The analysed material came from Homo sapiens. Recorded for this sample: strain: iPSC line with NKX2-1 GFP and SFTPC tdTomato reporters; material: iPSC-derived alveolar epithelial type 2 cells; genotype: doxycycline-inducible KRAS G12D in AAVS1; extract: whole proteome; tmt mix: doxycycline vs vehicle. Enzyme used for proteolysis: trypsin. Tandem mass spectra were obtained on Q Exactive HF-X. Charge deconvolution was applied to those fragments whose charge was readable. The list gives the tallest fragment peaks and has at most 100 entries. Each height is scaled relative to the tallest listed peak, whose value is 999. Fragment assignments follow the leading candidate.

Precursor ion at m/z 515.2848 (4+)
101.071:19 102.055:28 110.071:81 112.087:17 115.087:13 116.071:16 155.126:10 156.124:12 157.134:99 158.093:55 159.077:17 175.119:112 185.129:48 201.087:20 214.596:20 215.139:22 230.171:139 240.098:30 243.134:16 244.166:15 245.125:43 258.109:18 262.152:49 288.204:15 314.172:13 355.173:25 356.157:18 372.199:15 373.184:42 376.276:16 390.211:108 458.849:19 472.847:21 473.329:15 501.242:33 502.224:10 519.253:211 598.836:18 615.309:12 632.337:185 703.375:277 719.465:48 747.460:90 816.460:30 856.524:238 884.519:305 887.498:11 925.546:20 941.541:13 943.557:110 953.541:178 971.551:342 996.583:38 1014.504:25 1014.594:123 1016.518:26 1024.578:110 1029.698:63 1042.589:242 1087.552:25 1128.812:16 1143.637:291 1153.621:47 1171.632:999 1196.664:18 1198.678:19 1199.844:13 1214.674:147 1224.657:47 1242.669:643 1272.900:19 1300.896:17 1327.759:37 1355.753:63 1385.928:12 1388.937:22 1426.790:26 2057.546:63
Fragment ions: 175.119: y1 +R, 262.152: y2 +S, 390.211: y3 +Q, 519.253: y4 +E, 632.337: y5 +L, 703.375: y6 +A, 816.460: y7 +I, 887.498: y8 +A, 747.460: b2 +[TMT6plex]-C[Carbamidomethyl]K[TMT6plex], 884.519: b3 +H, 971.551: b4 +S, 1042.589: b5 +A, 1171.632: b6 +E, 1242.669: b7 +A, 1355.753: b8 +I, 1426.790: b9 +A, 158.093: y1-17, 245.125: y2-17, 372.199: y3-18, 373.184: y3-17, 501.242: y4-18, 502.224: y4-17, 615.309: y5-17, 953.541: b4-18, 1024.578: b5-18, 1153.621: b6-18, 1224.657: b7-18, 719.465: a2, 856.524: a3, 943.557: a4, 1014.594: a5, 1143.637: a6, 1214.674: a7, 1327.759: a8, 157.134: internal AI-28, 159.077: internal SA, 185.129: internal AI, 201.087: internal AE, 215.139: internal LE-28, 240.098: internal EQ-18, 243.134: internal LE, 258.109: internal EQ, 314.172: internal EAI, 101.071: imm Q, 102.055: imm E, 110.071: imm H, 112.087: imm R-17, 230.171: cleaved tag
Top hit: [TMT6plex]-C[Carbamidomethyl]K[TMT6plex]HSAEAIALEQSR [high]
Monoisotopic mass: 2057.1094 Da | Intensity explained: 90% | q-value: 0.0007 | Source protein: Histone-lysine N-methyltransferase EHMT2 (EHMT2, Q96KQ7) | Residues: 1175-1188 | Measured neutral mass: 2057.110 Da | Order taken from the database: C1-K2